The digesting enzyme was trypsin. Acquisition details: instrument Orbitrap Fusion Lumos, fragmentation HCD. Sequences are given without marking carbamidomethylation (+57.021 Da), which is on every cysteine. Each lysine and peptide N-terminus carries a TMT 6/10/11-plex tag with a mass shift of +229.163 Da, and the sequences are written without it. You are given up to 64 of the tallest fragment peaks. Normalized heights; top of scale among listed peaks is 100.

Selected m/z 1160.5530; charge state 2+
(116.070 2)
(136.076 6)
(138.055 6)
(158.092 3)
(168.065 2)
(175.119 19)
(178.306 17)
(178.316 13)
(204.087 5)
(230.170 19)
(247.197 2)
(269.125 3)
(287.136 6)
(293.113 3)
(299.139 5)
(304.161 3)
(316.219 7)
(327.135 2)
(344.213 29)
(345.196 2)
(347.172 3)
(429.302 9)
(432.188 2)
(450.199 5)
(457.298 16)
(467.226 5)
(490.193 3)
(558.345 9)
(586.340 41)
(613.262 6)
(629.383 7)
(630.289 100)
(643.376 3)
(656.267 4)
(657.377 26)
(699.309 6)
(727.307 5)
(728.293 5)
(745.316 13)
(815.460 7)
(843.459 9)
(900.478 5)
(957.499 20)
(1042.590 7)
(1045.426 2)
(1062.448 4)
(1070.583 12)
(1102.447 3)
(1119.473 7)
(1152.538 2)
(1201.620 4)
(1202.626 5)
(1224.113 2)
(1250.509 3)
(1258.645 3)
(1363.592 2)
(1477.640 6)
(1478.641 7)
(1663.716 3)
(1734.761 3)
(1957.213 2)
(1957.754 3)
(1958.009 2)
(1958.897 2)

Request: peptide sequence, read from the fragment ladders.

The neutral mass calculated from the precursor m/z 1160.5530 and charge 2+ is 2319.091 Da.

Take water plus a proton (19.018) as the start and read the y series from the C-terminus:
y1 175.119: +156.101 = R
y2 304.161: +129.042 = E
y3 467.226: +163.065 = Y
y4 630.289: +163.063 = Y
y5 745.316: +115.027 = perhaps D
y 1062.448: +317.132 = a gap that fits M + W (order open)
y 1119.473: +57.025 = G
y 1250.509: +131.036 = M
y 1363.592: +113.083 = L/I
y 1477.640: +114.048 = perhaps N, or G + G
y 1663.716: +186.076 = W
y 1734.761: +71.045 = A
Beyond the last y ion, up to the whole peptide (MH+): 585.34 = an unassigned stretch

b ions: N-terminus first, starting mass one proton (1.007):
b1 344.213: +343.206 = N with the terminal +229.16
b2 457.298: +113.085 = L/I
b3 586.340: +129.042 = E
b4 657.377: +71.037 = A
b5 843.459: +186.082 = W
b6 900.478: +57.019 = G
b7 957.499: +57.021 = G
b8 1070.583: +113.084 = L/I
b9 1201.620: +131.037 = M
b10 1258.645: +57.025 = G

These steps get as far as NLEAWGGLMG[317.132][115.027]YYER, leaving the gaps open. I and L are not distinguished.

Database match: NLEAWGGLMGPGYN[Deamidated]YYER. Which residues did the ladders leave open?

PGY weighs 317.138, for the gap of 317.132.
N[Deamidated] weighs 115.027, for the gap of 115.027.
Whole peptide: calculated 2319.083 Da, measured 2319.091.

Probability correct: 99%
Peak annotations:
ion	m/z
y1	175.12
y2	304.16
y3	467.23
y4	630.29
y5	745.32
y8	1062.45
y9	1119.47
y10	1250.51
y11	1363.59
y13	1477.64
y14	1663.72
y15	1734.76
b1	344.21
b2	457.30
b3	586.34
b4	657.38
b5	843.46
b6	900.48
b7	957.50
b8	1070.58
b9	1201.62
b10	1258.65
y1-17	158.09
y2-17	287.14
y3-17	450.20
y4-17	613.26
y5-18	727.31
y5-17	728.29
y8-17	1045.43
y9-17	1102.45
a1	316.22
a2	429.30
a3	558.35
a4	629.38
a5	815.46
a8	1042.59
int YE	293.11
int YY-28	299.14
int YY	327.14
Y immonium	136.08
intact tag	230.17
b9 isotope	1202.63
y13 isotope	1478.64